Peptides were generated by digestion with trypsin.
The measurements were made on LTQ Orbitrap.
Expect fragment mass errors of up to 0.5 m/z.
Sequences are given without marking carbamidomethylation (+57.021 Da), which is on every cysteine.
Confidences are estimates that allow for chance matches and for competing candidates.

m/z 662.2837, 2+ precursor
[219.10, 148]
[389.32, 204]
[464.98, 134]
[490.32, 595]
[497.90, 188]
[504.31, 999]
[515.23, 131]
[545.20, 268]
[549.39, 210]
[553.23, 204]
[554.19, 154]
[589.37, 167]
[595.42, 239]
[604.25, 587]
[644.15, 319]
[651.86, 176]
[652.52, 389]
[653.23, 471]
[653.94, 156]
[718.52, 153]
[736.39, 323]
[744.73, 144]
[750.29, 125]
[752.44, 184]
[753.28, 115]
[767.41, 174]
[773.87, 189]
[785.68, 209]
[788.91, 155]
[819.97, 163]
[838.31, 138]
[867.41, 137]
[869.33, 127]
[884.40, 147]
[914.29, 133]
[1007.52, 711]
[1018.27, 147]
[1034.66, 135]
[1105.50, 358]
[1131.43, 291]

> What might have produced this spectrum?
AFAS(ph)DDFTTIR
Posterior probability: 0.99

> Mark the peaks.
- 389.32: y3
- 490.32: y4
- 752.44: y6
- 867.41: y7
- 1034.66: y8
- 1105.50: y9
- 553.23: y9^2
- 219.10: b2
- 1007.52: y9-98
- 504.31: y9-98^2
- 589.37: b6-98
- 736.39: b7-98
- 1018.27: b9-18
- 1131.43: b10-18
- 653.23: precursor-18^2
- 753.28: y6 M+1

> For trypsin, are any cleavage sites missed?
None were missed.